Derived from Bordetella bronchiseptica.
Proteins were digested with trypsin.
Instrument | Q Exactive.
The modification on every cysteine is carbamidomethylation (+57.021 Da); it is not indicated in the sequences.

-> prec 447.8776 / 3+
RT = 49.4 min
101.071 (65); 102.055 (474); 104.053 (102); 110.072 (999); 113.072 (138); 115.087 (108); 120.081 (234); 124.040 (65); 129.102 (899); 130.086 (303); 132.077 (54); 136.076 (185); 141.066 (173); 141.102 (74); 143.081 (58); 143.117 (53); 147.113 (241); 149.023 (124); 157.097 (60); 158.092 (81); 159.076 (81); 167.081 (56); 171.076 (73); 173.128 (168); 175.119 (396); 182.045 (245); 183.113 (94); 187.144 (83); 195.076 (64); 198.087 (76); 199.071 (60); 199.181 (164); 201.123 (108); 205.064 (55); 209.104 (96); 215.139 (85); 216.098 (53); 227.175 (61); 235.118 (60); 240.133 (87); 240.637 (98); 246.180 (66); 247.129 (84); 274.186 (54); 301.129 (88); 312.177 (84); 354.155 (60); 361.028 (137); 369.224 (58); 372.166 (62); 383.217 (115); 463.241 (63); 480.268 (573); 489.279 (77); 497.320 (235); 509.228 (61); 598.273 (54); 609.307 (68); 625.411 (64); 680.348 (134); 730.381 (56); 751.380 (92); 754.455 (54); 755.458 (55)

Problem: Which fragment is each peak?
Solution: 175.119 -> y(1), 312.177 -> y(2), 383.217 -> y(3), 480.268 -> y(4), 240.637 -> y(4)++, 609.307 -> y(5), 680.348 -> y(6), 751.380 -> y(7), 158.092 -> y(1)-NH3, 463.241 -> y(4)-NH3, 199.071 -> b(2)-CH4SO, 198.087 -> internal GGT-H2O, 216.098 -> internal GGT, 102.055 -> Imm-E, 104.053 -> Imm-M, 110.072 -> Imm-H

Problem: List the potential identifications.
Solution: DM[Oxidation]GGTLAAEPAHR (0.99)

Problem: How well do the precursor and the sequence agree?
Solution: The m/z should be 447.8787 in theory, so the error is -2.5 ppm.

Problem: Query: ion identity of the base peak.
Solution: Assignment for m/z 110.072: Imm-H, i.e. the immonium ion of histidine.

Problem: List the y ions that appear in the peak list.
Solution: y1, y2, y3, y4, y5, y6 and y7.

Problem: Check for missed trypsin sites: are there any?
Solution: The peptide contains none.